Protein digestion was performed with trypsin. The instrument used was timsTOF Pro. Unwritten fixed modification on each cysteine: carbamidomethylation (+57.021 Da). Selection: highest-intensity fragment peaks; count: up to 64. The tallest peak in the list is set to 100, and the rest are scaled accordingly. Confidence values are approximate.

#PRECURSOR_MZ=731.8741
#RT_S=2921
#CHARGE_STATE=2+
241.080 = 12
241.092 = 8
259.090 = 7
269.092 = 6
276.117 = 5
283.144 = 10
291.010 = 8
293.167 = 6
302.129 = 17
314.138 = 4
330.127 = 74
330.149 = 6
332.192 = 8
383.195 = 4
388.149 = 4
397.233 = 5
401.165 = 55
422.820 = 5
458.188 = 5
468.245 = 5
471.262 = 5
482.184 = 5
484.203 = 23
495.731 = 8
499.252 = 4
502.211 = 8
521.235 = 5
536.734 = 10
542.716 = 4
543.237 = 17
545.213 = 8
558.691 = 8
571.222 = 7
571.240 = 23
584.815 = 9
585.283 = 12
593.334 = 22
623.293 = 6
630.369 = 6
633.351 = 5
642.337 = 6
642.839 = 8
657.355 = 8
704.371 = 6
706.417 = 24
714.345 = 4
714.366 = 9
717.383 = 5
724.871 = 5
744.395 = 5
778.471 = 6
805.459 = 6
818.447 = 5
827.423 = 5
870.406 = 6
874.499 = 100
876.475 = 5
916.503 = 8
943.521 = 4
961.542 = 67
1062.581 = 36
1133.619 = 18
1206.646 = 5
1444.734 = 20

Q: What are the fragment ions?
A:
593.334  y5
706.417  y6 +L
874.499  y8 +PA
961.542  y9 +S
1062.581  y10 +T
1133.619  y11 +A
259.090  b2 +[Acetyl]-TD
330.127  b3 +A
401.165  b4 +A
502.211  b5 +T
870.406  b9
943.521  y9-H2O
241.080  b2-H2O
484.203  b5-H2O
571.240  b6-H2O
302.129  a3
332.192  int(FIA)
657.355  int(PALDFI)

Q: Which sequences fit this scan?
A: [Acetyl]-TDAATSPALDFIAK
Certainty: 0.99

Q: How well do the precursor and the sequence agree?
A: Calculated m/z 731.8748 implies an error of -1.0 ppm.

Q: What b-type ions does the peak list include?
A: b2, b3, b4, b5 and b9.

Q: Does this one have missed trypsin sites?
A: No site was missed.